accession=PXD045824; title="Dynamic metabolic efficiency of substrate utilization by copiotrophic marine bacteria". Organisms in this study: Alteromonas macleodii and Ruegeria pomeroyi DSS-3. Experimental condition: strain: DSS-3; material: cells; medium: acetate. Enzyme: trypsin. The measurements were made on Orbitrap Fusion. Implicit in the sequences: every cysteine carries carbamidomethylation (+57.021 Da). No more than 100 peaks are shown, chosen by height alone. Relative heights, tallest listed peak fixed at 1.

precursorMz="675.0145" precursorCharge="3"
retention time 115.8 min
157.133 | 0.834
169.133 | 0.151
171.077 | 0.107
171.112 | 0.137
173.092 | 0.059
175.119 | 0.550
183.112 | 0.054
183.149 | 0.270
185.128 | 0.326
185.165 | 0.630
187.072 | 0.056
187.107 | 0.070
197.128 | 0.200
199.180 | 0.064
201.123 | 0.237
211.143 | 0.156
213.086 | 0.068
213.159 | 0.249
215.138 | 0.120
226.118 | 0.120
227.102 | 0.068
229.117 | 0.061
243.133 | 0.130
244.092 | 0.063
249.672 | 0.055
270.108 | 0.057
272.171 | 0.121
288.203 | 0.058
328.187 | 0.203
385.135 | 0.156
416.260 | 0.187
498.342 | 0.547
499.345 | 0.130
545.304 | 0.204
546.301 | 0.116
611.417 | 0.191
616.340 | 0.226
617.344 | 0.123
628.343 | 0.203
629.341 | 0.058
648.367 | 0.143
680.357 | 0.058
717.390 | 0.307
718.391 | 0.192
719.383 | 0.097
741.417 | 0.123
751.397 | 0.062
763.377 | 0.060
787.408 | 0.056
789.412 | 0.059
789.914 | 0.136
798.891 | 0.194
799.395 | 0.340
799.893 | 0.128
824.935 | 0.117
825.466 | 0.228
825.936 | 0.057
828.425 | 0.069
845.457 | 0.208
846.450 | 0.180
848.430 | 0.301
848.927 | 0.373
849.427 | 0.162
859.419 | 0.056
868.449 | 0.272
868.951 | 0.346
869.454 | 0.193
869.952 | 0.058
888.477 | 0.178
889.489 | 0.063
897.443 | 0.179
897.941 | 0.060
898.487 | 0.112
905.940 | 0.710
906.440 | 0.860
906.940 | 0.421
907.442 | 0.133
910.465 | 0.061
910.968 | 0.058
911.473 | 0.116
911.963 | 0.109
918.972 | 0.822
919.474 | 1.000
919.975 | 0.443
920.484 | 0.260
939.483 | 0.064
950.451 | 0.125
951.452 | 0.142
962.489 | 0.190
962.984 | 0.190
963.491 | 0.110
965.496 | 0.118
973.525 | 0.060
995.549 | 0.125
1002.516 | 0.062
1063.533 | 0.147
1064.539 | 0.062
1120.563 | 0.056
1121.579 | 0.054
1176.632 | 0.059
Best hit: VLDVAQFQPDFIEQPVR with a sodium ion in place of a proton (+21.982 Da); the site is not settled 90%
Source protein: Muconate cycloisomerase I (catB, Q5LM96)
Position in protein: 211-227
Precursor neutral mass: 2022.022 Da
Peaks accounted for:
* 175.12 = y1 +R
* 628.34 = y5
* 741.42 = y6 +I
* 888.48 = y7 +F
* 763.38 = y12(2+)
* 798.89 = y13(2+) +A
* 848.43 = y14(2+) +V
* 905.94 = y15(2+) +D
* 962.49 = y16(2+) +L
* 213.16 = b2 +VL
* 328.19 = b3 +D
* 897.44 = y15-17(2+)
* 185.17 = a2
* 629.34 = y5 iso1
* 799.40 = y13(2+) iso1
* 799.89 = y13(2+) iso2
* 848.93 = y14(2+) iso1
* 849.43 = y14(2+) iso2
* 897.94 = y15-17(2+) iso1
* 906.44 = y15(2+) iso1
* 906.94 = y15(2+) iso2
* 907.44 = y15(2+) iso3
* 962.98 = y16(2+) iso1
* 963.49 = y16(2+) iso2